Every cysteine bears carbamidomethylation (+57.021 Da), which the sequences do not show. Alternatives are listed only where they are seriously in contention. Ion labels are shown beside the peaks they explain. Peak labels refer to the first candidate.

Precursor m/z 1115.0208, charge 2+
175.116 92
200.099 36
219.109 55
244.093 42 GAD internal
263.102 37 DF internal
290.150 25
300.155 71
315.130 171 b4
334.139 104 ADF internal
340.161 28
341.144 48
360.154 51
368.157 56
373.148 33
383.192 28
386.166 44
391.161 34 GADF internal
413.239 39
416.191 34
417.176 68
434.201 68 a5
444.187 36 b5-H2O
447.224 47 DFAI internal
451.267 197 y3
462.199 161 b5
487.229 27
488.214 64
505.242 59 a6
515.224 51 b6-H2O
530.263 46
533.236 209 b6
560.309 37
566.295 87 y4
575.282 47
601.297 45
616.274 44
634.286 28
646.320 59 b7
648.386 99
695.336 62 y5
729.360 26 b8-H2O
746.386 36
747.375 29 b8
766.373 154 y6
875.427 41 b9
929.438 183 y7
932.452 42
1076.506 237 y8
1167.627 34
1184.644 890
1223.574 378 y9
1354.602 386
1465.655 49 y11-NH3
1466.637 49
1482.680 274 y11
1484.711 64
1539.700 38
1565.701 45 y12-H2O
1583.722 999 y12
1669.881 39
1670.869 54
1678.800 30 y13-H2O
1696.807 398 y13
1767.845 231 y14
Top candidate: AGADFAITQMFFYAEDYLR (prob. 0.99)
Modifications: none | Formula: C104H145N23O30S | Theoretical neutral mass: 2228.0248 Da | Precursor mass error: +1.0 ppm | Bond coverage: 13 of 18 | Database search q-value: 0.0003 | Order taken from the database: A1-D4, Y17-R19

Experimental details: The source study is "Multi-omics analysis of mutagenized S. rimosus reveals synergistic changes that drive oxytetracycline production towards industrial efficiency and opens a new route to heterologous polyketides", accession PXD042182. The specimen is from Streptomyces rimosus subsp. rimosus. The sample: material: cells. Digestion protease: trypsin. Instrument: Q Exactive HF. Charge deconvolution was applied to those fragments whose charge was readable.